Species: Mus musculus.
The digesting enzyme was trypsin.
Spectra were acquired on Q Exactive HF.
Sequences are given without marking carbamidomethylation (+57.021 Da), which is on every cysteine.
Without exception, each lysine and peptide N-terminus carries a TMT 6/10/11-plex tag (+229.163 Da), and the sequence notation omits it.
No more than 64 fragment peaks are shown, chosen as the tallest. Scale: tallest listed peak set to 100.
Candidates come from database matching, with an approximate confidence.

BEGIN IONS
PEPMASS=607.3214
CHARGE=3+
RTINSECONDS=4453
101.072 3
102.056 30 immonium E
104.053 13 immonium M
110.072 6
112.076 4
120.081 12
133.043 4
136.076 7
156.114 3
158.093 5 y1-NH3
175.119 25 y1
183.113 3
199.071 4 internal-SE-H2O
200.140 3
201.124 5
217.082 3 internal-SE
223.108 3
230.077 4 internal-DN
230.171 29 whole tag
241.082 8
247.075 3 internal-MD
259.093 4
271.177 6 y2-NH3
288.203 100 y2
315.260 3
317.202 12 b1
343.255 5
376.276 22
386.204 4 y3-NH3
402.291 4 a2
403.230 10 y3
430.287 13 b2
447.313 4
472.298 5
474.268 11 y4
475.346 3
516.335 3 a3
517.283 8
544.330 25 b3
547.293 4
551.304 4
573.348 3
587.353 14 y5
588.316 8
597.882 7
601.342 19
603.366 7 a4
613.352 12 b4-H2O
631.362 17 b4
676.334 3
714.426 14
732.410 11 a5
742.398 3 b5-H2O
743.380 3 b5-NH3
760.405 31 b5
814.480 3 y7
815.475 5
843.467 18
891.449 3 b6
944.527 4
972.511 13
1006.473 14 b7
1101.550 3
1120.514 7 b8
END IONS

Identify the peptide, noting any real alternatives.
SLNSEMDNILAN[Deamidated]LR
Conf.: 99%
Next best: none close

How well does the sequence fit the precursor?
Error in ppm: +4.1 (calculated m/z 607.3189).

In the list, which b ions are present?
b1, b2, b3, b4, b5, b6, b7 and b8.